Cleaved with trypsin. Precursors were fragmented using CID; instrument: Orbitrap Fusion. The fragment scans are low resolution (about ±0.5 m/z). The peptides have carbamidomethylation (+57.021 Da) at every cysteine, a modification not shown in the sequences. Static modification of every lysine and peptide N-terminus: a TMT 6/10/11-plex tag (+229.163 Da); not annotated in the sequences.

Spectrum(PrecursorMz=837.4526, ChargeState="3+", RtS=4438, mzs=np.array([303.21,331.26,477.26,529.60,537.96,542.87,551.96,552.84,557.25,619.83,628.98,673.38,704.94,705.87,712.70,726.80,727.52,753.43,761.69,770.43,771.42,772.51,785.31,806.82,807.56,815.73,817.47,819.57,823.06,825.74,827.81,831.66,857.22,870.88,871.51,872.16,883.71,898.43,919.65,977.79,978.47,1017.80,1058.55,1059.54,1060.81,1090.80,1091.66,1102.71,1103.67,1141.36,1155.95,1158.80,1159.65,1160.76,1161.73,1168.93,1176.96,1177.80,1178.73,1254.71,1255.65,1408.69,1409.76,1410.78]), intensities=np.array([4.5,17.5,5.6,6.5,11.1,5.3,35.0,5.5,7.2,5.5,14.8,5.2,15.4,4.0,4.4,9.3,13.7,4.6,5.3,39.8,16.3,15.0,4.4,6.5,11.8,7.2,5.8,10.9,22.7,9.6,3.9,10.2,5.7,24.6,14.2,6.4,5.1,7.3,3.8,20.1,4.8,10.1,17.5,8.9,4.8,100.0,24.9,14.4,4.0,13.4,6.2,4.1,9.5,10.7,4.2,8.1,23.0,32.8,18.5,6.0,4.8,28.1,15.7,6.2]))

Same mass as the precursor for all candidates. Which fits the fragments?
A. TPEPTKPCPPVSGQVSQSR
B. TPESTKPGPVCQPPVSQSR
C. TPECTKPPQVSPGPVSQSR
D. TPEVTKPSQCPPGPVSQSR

Answer B: TPESTKPGPVCQPPVSQSR. Tally of matched b and y ions: 11 for A, 24 for B, 13 for C and 12 for D.

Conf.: confident
Fragment assignments: a1 (303.21), b1 (331.26), y4 (477.26), b6++ (551.96), b3 (557.25), b8++ (628.98), y6 (673.38), y13++ (704.94), y7-NH3 (753.43), y7 (770.43), y7 isotope (771.42), precursor-H2O+++ (831.66), b12++ (870.88), y14++ (883.71), y8 (898.43), b13++ (919.65), y16++ (977.79), b15++ (1017.80), y9 (1058.55), y9 isotope (1059.54), y18++ (1090.80), b6 (1102.71), b6 isotope (1103.67), b18-H2O++ (1159.65), b18++ (1168.93), y11 (1254.71), y11 isotope (1255.65), y13 (1408.69), y13 isotope (1409.76)